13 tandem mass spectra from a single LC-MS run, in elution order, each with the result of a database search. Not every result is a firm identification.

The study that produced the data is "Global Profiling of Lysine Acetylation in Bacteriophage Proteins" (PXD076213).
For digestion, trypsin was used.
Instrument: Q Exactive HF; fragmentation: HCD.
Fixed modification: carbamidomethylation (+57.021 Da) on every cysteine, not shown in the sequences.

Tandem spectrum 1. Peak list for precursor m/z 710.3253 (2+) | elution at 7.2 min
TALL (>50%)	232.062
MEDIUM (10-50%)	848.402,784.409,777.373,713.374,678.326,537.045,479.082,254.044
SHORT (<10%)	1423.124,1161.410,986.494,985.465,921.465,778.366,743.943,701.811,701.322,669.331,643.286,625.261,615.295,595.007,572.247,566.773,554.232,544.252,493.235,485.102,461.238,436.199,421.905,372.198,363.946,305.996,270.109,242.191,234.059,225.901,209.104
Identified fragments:
y4 436.20
y8 777.37
y9 848.40
y10 985.47
y10(2+) 493.24
y11(2+) 566.77
b5 572.25
b6 643.29
y4-64 372.20
y8-64 713.37
y9-64 784.41
y10-64 921.47
y10-64(2+) 461.24
b3-18 270.11
b5-18 554.23
a5 544.25
precursor-64(2+) 678.33
precursor-18(2+) 701.32
precursor-17(2+) 701.81
Peptide matches:
1. GTEFHAGANVGM[+15.9949]GR, probability 0.90
PTMs: oxidation on M12; Molecular formula: C58H90N20O20S; Mass error: -0.0 ppm; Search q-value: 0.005; Measured neutral mass: 1418.636 Da

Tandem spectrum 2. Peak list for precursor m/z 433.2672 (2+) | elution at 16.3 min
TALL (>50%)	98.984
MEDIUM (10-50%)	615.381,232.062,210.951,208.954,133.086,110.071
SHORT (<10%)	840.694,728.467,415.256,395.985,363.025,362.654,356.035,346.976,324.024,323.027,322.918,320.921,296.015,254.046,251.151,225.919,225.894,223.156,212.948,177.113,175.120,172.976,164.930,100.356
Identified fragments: no assignments
Peptide matches: no reliable match
Measured neutral mass: 864.520 Da

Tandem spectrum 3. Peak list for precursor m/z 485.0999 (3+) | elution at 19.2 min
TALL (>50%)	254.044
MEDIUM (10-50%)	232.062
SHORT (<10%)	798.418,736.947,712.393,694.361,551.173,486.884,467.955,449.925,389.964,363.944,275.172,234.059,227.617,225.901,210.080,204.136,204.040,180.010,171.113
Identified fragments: no assignments
Peptide matches: unassigned
Measured neutral mass: 1452.278 Da

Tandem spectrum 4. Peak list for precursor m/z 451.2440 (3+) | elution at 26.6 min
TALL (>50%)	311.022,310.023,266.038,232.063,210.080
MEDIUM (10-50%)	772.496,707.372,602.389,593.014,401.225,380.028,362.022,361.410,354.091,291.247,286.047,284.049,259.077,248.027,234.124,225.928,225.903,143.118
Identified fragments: no assignments
Peptide matches: no peptide assigned
Measured neutral mass: 1350.710 Da

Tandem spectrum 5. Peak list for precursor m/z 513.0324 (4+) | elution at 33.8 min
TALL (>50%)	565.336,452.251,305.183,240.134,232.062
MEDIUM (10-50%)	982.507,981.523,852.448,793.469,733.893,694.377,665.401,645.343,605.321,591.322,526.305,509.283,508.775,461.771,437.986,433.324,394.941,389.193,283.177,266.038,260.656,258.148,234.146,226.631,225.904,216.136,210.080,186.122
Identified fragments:
y2 234.15
y3 305.18
y4 452.25
y4(2+) 226.63
y5 565.34
y6 694.38
y8 852.45
b2 258.15
b9(2+) 461.77
y2-18 216.14
b2-18 240.13
b14-18(2+) 733.89
precursor-17(4+) 508.78
int GK 186.12
int PGK 283.18
Peptide matches:
1. KEPGKPATLQFGTEIFASK, probability 0.90
PTMs: none; Molecular formula: C94H149N23O28; Mass error: +3.0 ppm; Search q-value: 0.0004; Measured neutral mass: 2048.100 Da

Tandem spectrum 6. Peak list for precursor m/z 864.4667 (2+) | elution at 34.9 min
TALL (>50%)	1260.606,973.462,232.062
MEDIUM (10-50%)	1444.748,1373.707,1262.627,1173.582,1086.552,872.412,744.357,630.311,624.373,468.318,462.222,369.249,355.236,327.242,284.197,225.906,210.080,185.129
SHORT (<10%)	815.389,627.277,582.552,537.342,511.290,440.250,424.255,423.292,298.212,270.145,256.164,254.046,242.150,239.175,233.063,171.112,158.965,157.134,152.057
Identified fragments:
y4 462.22
y6 630.31
y7 744.36
y8 815.39
y9 872.41
y10 973.46
y11 1086.55
y12 1173.58
y13 1260.61
y14 1373.71
y15 1444.75
b2 185.13
b3 284.20
b4 355.24
b5 468.32
b6-18 537.34
b7-18 624.37
a2 157.13
a4 327.24
int AV 171.11
int AVA 242.15
Peptide matches:
1. LAVALSSITGANPADAEK, probability 0.99
PTMs: none; Molecular formula: C74H126N20O27; Mass error: +5.0 ppm; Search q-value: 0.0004; Measured neutral mass: 1726.919 Da

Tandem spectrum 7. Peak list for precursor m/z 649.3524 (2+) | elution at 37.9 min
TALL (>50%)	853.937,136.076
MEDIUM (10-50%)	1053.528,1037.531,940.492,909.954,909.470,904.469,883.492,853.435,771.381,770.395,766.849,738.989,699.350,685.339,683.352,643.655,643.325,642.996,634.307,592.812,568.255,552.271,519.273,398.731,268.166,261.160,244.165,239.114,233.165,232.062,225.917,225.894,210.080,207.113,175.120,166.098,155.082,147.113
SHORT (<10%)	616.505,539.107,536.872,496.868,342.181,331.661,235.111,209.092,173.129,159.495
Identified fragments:
y1 147.11
y4 552.27
y5 699.35
y6 770.40
y8 940.49
y9 1037.53
y9(2+) 519.27
b2 261.16
a2 233.17
int IPG 268.17
immonium Y 136.08
Peptide matches:
1. FIPGIAFNYQK, probability 0.90
PTMs: none; Molecular formula: C64H92N14O15; Mass error: +2.8 ppm; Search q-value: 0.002; Measured neutral mass: 1296.690 Da

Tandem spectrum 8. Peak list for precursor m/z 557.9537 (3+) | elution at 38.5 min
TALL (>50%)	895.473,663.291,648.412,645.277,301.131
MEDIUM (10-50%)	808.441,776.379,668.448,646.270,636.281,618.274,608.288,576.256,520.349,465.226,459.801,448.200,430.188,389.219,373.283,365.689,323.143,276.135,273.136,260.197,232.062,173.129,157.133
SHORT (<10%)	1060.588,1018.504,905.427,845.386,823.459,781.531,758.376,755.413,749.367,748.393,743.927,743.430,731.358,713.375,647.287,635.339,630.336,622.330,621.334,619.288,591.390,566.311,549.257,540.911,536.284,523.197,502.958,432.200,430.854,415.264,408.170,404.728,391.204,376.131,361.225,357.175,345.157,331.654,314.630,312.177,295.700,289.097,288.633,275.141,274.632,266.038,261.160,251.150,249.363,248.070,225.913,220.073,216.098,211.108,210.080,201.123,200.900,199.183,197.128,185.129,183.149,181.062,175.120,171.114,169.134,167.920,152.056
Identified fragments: no assignments
Peptide matches: not identified
Measured neutral mass: 1670.839 Da
Several fragments fit a peptide of similar m/z: HYFQSISCGAFLLK (3+, m/z 557.62): y2 260.20, b2 301.13, y3 373.28, b3 448.20, y4 520.35, b4 576.26, y5 591.39, y6 648.41, b5 663.29, y7 808.44, y8 895.47

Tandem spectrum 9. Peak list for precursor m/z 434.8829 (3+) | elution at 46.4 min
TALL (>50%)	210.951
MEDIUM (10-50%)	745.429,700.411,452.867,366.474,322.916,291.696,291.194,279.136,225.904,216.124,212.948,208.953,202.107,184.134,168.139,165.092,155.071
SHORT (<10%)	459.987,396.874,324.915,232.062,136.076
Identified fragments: no assignments
Peptide matches: unassigned
Measured neutral mass: 1301.627 Da

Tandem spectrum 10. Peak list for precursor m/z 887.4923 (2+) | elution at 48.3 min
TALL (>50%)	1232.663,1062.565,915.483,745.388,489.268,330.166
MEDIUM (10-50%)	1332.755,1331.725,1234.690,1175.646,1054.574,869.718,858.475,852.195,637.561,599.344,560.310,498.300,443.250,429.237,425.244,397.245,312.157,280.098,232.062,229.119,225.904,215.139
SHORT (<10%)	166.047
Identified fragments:
y5 489.27
y6 560.31
y8 745.39
y9 858.48
y10 915.48
y11 1062.57
y12 1175.65
y13 1232.66
y14 1331.73
b2 229.12
b3 330.17
b4 443.25
b6 599.34
b3-18 312.16
b4-18 425.24
int TL 215.14
int DTLV 429.24
Peptide matches:
1. LDTLVGIFGIGQAPTGSK, probability 0.99
PTMs: none; Molecular formula: C80H132N20O25; Mass error: +1.6 ppm; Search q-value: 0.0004; Measured neutral mass: 1772.970 Da

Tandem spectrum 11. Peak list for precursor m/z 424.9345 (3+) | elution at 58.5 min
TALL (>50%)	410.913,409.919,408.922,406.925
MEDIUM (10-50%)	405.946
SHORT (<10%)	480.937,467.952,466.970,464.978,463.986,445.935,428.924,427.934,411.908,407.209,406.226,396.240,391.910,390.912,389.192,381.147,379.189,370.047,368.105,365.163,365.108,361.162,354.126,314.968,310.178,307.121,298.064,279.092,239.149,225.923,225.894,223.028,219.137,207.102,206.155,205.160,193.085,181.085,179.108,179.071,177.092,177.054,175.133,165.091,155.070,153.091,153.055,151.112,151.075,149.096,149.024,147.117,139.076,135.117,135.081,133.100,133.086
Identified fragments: no assignments
Peptide matches: unidentified
Measured neutral mass: 1271.782 Da

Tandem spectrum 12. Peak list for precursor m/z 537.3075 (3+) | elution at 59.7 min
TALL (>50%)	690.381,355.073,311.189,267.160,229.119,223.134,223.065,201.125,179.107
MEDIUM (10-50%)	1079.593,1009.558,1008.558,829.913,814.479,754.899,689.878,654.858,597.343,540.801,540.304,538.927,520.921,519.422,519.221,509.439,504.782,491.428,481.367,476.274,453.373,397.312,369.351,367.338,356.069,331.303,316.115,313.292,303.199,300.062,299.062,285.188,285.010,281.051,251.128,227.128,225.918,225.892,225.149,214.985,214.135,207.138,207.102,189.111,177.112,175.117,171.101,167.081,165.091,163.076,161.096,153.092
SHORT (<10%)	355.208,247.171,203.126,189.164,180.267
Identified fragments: no assignments
Peptide matches: unidentified
Measured neutral mass: 1608.901 Da

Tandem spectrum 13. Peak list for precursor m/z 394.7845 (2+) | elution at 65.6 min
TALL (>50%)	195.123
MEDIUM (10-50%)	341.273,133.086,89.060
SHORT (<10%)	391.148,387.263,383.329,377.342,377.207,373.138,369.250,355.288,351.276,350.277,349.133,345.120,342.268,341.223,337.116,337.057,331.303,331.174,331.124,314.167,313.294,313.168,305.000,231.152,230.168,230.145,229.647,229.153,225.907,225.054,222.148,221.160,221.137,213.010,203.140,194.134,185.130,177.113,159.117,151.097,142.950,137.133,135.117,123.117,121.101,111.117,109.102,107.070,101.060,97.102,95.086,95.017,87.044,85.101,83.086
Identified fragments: no assignments
Peptide matches: unknown
Measured neutral mass: 787.554 Da